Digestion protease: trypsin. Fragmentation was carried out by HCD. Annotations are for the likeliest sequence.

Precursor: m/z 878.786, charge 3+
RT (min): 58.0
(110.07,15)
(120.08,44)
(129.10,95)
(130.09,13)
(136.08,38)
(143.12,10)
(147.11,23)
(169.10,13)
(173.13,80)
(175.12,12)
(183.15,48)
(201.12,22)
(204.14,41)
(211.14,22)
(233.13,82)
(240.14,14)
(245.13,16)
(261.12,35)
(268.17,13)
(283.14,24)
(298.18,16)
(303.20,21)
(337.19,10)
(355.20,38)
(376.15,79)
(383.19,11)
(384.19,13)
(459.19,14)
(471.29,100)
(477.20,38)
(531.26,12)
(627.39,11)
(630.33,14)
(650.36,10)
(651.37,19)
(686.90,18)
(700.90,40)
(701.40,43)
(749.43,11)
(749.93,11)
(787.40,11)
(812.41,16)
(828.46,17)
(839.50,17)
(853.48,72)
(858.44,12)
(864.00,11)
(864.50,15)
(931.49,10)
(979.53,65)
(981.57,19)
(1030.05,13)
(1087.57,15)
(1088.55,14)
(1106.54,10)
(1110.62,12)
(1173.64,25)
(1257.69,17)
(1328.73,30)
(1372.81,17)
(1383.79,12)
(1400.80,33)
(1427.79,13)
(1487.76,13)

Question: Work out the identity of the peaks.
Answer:
y1 +K	147.11
y2 +G	204.14
y3 +V	303.20
y5 +PA	471.29
y7 +GV	627.39
y9 +PE	853.48
y10 +K	981.57
y11 +E	1110.62
y12 +F	1257.69
y13 +A	1328.73
y14 +V	1427.79
y19++	979.53
y20++ +T	1030.05
y21++ +D	1087.57
b2 +SL	201.12
b3 +P	298.18
y1-H2O	129.10
y1-NH3	130.09
a2	173.13
internal VPA	268.17
internal PGQ	283.14
internal EKP-H2O	337.19
internal EKP	355.20
internal PYD	376.15
internal PEGV	383.19
internal TPGQ	384.19
internal PYDT	477.20
internal PGQTF	531.26
internal PGQTFV	630.33
imm. F	120.08
imm. Y	136.08

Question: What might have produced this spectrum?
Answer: SLPYDTPGQTFVAFEKPEGVPAVGK
Conf.: 0.99
Other possibilities: none

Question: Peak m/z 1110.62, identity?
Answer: The ion y11 accounts for m/z 1110.62: the last 11 residues (EKPEGVPAVGK), charge 1+.

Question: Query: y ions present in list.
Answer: y1, y2, y3, y5, y7, y9, y10, y11, y12, y13, y14, y19, y20 and y21.